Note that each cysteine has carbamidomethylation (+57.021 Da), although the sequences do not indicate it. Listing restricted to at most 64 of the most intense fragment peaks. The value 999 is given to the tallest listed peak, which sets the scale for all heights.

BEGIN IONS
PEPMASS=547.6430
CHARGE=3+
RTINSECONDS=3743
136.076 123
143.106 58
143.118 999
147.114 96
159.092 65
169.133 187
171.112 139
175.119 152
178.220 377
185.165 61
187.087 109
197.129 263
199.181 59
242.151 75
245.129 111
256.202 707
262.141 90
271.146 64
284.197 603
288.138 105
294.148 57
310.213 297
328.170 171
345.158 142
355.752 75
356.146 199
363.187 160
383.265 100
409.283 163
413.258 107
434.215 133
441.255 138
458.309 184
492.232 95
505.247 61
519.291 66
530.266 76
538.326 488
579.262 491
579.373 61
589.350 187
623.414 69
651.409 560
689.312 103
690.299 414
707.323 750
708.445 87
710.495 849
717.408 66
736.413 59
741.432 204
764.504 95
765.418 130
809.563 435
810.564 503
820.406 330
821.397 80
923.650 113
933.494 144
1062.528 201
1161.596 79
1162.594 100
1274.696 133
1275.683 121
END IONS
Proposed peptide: GLPVLVELLQSETDK, almost certain, 99%
Modified residues: none; Mass error: +2.4 ppm; Intensity explained: 44%
Annotated peaks: 143.12 a2, 147.11 y1, 171.11 b2, 262.14 y2, 310.21 internal LPV, 345.16 y6-H2O(2+), 363.19 y3, 409.28 internal PVLV, 492.23 y4, 538.33 internal PVLVE, 579.26 y5, 651.41 internal PVLVEL, 689.31 y6-H2O, 690.30 y6-NH3, 707.32 y6, 820.41 y7, 933.49 y8, 1062.53 y9, 1161.60 y10, 1162.59 y10 13C, 1274.70 y11

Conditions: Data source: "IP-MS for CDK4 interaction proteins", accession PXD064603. The sample is from Homo sapiens. Enzyme used for proteolysis: trypsin. Precursors were fragmented using HCD; instrument: Orbitrap Fusion Lumos.